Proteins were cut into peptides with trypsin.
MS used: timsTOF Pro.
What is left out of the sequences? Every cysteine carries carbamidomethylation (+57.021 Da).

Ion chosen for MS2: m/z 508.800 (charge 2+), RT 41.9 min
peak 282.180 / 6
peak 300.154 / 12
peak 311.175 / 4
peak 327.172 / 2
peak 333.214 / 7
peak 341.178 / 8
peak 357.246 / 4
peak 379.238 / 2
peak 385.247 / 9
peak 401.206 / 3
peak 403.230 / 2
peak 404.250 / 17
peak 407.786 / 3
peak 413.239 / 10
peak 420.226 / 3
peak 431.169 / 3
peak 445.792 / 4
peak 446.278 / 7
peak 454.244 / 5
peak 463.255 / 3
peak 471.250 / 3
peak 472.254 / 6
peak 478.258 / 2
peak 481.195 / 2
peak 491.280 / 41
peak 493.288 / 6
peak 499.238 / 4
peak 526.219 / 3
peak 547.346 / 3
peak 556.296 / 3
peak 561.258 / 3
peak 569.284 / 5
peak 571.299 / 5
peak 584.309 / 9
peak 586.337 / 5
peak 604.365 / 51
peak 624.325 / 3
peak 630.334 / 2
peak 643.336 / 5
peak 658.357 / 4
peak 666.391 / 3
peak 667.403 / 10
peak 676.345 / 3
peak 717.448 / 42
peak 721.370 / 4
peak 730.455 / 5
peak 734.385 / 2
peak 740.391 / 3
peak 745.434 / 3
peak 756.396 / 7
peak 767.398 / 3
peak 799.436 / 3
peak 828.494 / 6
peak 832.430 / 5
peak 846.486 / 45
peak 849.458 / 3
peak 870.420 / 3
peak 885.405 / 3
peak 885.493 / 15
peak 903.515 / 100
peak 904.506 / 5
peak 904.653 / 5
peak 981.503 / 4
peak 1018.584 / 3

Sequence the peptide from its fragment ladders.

From precursor m/z 508.800 and charge 2+, the neutral mass comes to 1015.585 Da.

y ions in order from the C-terminus, measured from water plus a proton (19.018):
y? 333.214: +314.196 = a stretch of undetermined residues
y? 404.250: +71.036 = A
y? 491.280: +87.030 = S
y? 604.365: +113.085 = L/I
y? 717.448: +113.083 = L/I
y? 846.486: +129.038 = E
y? 903.515: +57.029 = G
The gap from the last y ion to the whole peptide (MH+) is 113.08, which corresponds to L/I

In the b series, reading runs from the N-terminus and begins at a proton (1.007):
b? 300.154: +299.147 = possibly L/I + W (order not shown)
b? 413.239: +113.085 = L/I

Together the steps give LGELLSA{314.196}, with each open stretch written as its mass. L stands for leucine or isoleucine, which have the same mass.

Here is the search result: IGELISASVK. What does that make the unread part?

Gap 314.196 -> SVK (314.195)
Whole peptide: calculated 1015.591 Da, measured 1015.585.

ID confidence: 99%
Fragment matches:
333.214,y3
404.250,y4
491.280,y5
604.365,y6
717.448,y7
846.486,y8
903.515,y9
300.154,b3
413.239,b4
885.493,y9-H2O
666.391,b7-H2O